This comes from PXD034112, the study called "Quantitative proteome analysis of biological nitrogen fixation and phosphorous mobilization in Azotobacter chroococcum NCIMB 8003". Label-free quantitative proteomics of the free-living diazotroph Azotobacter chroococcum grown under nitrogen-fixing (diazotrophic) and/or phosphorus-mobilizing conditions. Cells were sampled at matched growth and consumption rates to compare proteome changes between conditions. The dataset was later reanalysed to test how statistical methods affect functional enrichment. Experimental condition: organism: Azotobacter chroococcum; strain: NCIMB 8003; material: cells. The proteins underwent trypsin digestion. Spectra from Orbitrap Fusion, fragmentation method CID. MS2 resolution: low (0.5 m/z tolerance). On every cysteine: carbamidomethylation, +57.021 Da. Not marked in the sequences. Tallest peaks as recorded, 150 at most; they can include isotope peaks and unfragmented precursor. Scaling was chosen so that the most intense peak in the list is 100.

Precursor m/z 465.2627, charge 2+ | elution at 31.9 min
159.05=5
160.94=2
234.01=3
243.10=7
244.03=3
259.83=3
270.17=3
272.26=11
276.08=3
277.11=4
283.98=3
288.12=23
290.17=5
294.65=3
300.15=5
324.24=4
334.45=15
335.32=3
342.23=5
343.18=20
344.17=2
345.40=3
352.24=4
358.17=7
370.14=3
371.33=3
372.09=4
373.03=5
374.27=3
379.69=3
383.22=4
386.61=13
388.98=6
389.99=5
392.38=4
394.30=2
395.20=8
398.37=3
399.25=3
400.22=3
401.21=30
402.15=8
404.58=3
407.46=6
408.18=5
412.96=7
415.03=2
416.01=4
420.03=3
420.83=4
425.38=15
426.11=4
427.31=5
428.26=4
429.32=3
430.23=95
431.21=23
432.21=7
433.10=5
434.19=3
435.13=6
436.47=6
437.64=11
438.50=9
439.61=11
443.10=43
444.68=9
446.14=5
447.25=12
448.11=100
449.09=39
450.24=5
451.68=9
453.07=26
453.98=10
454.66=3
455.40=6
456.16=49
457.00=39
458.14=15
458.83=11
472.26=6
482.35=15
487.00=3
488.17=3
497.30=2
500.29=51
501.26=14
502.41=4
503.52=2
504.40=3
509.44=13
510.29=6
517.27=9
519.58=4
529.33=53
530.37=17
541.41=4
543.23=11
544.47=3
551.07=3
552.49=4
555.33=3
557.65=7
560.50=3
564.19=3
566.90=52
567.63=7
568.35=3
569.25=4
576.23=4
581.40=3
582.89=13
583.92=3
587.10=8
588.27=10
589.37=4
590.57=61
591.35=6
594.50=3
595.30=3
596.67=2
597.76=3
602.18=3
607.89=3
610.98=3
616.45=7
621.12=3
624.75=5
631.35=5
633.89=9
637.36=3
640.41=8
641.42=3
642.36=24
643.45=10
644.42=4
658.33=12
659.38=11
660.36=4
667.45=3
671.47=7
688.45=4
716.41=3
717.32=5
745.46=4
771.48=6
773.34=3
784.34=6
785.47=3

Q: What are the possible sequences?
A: TGELVSAPR
Probability correct: 99%
Also possible: -

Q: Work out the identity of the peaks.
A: 272.26 (y2); 343.18 (y3); 430.23 (y4); 529.33 (y5); 642.36 (y6); 771.48 (y7); 159.05 (b2); 288.12 (b3); 401.21 (b4); 500.29 (b5); 658.33 (b7); 383.22 (b4-H2O); 482.35 (b5-H2O); 569.25 (b6-H2O); 640.41 (b7-H2O); 456.16 (precursor-H2O^2+); 402.15 (b4 isotope); 431.21 (y4 isotope); 501.26 (b5 isotope); 530.37 (y5 isotope); 641.42 (b7-H2O isotope); 643.45 (y6 isotope)

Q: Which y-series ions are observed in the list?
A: y2, y3, y4, y5, y6 and y7.

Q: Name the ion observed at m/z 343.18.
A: The ion at m/z 343.18 is y3, corresponding to the last 3 residues (APR), charge 1+.